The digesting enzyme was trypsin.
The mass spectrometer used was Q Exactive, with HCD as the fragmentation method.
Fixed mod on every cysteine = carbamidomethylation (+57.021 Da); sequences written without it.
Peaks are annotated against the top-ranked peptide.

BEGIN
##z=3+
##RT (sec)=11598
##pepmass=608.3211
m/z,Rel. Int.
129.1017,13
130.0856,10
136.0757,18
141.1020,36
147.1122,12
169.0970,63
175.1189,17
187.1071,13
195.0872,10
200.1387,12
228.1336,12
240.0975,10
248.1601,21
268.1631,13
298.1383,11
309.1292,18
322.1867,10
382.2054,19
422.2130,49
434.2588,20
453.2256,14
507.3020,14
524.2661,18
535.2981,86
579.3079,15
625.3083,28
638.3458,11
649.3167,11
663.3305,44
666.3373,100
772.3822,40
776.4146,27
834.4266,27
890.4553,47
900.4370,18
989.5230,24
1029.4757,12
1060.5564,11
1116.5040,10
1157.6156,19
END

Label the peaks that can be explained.
147.1122 -> y1; 248.1601 -> y2; 434.2588 -> y4; 663.3305 -> y6; 776.4146 -> y7; 890.4553 -> y8; 989.5230 -> y9; 1060.5564 -> y10; 1157.6156 -> y11; 579.3079 -> y11++; 195.0872 -> b2; 309.1292 -> b3; 422.2130 -> b4; 535.2981 -> b5; 666.3373 -> b6; 834.4266 -> b8; 524.2661 -> b10++; 129.1017 -> y1-H2O; 130.0856 -> y1-NH3; 649.3167 -> b6-NH3; 507.3020 -> a5; 638.3458 -> a6; 141.1020 -> PA-CO internal; 169.0970 -> PA internal; 200.1387 -> NL-CO internal; 228.1336 -> NL internal; 268.1631 -> PAV internal; 382.2054 -> PAVN internal

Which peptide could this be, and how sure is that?
HGNLLMPAVNINDSVTK
Est. probability: 99%
Likely co-fragmented peptide: VSEQFTAMFR (2+), giving 175.1189 -> y1; 187.1071 -> b2; 322.1867 -> y2; 453.2256 -> y3; 625.3083 -> y5; 772.3822 -> y6; 900.4370 -> y7; 1029.4757 -> y8; 1116.5040 -> y9